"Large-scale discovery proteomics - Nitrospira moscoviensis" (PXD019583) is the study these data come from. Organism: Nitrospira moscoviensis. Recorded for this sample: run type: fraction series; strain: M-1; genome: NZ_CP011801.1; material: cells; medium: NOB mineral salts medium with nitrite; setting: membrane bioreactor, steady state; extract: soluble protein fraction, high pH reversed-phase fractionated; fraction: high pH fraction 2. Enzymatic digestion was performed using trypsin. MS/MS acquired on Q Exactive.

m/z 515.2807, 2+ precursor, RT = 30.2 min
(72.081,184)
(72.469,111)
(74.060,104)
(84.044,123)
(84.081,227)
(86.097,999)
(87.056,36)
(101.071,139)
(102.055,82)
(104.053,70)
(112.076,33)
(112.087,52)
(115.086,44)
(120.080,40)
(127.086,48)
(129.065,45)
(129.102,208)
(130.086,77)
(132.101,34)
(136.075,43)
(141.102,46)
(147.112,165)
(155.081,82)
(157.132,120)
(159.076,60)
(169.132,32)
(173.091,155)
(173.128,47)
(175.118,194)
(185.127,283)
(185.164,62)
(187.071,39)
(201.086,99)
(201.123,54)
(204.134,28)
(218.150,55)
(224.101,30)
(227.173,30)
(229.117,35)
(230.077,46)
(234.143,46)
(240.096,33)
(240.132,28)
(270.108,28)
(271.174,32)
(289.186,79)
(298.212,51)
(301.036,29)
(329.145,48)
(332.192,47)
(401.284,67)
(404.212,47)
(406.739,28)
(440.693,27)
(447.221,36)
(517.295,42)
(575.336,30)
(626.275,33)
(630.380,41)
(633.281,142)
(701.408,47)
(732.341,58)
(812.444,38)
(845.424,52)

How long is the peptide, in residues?
10 residues in total.

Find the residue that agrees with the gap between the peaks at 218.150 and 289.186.
The gap comes to 71.036. The residue that fits is alanine (A), residue mass 71.037.

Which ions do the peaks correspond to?
147.112	y1 +K
218.150	y2 +A
289.186	y3 +A
404.212	y4 +D
517.295	y5 +L
630.380	y6 +L
201.086	b2 +AE
329.145	b3 +Q
129.102	y1-H2O
130.086	y1-NH3
201.123	y2-NH3
271.174	y3-H2O
812.444	y8-NH3
173.091	a2
298.212	internal-ALL
84.044	imm(E-H2O)
84.081	imm(K-NH3)
86.097	imm(L/I)
101.071	imm(Q)
102.055	imm(E)

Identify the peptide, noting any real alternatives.
AEQALLDAAK
Confidence: 0.99